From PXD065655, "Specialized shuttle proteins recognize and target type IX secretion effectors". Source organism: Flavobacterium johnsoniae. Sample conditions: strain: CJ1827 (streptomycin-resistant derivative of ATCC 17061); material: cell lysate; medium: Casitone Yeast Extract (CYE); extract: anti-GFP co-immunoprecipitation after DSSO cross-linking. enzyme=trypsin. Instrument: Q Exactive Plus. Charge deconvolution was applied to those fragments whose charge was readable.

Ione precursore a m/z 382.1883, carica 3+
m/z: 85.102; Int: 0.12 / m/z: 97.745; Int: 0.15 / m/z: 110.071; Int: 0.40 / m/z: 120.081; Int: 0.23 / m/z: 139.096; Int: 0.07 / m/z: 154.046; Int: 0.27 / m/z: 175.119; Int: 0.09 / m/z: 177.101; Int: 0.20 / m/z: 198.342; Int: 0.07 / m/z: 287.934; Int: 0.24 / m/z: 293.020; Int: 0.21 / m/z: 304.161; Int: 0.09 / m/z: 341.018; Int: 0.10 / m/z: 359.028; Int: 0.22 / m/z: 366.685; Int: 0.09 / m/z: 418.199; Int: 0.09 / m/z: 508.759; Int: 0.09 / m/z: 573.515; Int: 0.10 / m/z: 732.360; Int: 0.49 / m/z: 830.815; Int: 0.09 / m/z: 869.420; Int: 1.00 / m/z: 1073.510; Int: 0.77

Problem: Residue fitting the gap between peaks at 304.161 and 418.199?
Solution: The gap equals 114.038 and corresponds to asparagine (N), which has a residue mass of 114.043.

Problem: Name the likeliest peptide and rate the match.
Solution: AGFHGEKNER
Estimated probability: 0.99

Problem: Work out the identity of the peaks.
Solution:
mz,ion
110.071,imm. H
120.081,imm. F
175.119,y1
304.161,y2
366.685,y6²⁺
418.199,y3
732.360,y6
869.420,y7
1073.510,y9